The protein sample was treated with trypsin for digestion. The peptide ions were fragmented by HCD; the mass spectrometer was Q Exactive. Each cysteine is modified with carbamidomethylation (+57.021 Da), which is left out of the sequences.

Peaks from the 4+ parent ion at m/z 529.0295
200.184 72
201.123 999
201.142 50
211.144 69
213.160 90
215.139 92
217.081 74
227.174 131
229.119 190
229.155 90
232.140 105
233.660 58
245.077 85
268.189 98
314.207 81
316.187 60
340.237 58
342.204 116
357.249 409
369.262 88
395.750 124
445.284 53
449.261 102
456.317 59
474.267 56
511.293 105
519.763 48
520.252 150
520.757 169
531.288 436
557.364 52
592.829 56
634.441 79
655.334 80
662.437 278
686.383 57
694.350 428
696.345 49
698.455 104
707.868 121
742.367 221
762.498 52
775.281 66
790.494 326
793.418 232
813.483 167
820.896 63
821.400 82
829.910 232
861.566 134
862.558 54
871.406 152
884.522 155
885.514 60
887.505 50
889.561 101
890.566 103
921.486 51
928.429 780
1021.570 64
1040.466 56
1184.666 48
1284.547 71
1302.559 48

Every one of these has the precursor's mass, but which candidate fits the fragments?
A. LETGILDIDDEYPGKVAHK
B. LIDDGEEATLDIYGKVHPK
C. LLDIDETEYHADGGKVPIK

It's C: LLDIDETEYHADGGKVPIK. Matched b and y fragment ions: 0 for A, 2 for B and 12 for C.

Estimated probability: 99%
Identified fragments: y(3) at 357.249; y(4) at 456.317; y(7) at 698.455; y(8) at 813.483; y(9) at 884.522; y(10) at 1021.570; y(10) 2+ at 511.293; y(11) 2+ at 592.829; y(13) 2+ at 707.868; y(15) 2+ at 829.910; b(2) at 227.174; b(3) at 342.204; y(15)-H2O 2+ at 820.896; y(15)-NH3 2+ at 821.400; a(3) at 314.207